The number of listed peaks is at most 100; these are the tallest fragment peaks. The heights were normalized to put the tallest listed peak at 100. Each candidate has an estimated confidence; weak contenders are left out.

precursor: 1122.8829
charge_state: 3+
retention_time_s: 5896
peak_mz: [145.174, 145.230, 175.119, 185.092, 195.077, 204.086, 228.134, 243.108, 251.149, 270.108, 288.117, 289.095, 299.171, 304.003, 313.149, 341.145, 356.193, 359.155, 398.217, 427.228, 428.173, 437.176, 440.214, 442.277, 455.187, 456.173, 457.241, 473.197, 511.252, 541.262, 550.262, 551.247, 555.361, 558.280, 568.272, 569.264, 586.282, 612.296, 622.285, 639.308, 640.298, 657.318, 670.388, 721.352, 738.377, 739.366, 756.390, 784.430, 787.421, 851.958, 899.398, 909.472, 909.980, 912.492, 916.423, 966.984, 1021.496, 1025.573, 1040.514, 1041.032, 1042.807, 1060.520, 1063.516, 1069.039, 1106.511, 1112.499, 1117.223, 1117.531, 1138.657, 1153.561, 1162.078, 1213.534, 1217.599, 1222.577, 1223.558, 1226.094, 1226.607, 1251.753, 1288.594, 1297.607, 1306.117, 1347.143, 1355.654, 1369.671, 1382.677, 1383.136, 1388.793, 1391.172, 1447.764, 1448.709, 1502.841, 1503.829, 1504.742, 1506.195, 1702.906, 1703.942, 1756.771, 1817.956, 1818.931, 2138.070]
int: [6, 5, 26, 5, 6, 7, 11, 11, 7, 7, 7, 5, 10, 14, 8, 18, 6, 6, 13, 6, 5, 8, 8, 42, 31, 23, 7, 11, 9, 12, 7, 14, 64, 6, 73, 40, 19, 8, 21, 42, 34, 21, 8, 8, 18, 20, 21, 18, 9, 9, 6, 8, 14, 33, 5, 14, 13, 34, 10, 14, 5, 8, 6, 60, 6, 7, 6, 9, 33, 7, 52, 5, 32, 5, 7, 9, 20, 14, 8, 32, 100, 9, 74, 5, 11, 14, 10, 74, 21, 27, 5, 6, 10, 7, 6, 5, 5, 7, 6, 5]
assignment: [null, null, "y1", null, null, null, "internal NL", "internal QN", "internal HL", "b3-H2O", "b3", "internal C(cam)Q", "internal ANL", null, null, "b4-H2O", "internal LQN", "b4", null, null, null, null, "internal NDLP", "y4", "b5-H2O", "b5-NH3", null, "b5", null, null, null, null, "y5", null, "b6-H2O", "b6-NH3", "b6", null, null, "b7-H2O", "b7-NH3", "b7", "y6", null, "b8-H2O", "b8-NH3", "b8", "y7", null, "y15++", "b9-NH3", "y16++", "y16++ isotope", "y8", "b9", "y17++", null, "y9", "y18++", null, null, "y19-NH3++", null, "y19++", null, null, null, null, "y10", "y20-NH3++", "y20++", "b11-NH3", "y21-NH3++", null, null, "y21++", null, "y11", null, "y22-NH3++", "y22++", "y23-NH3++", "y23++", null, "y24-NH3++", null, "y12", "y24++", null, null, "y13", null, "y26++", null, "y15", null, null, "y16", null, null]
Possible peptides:
1. ETGANLAVC(cam)QWGFDDEANHLLLQNDLPAVR, 99%
Calculated monoisotopic mass: 3365.6099 Da
Share of listed intensity explained: 77%
Bonds covered: 24 of 29

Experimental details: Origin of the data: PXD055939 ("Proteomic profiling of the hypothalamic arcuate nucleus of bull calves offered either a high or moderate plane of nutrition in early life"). Source organism: Bos taurus. Conditions of this sample: material: hypothalamic arcuate nucleus. Digestion enzyme: trypsin. Spectra were recorded on Q Exactive HF using HCD fragmentation.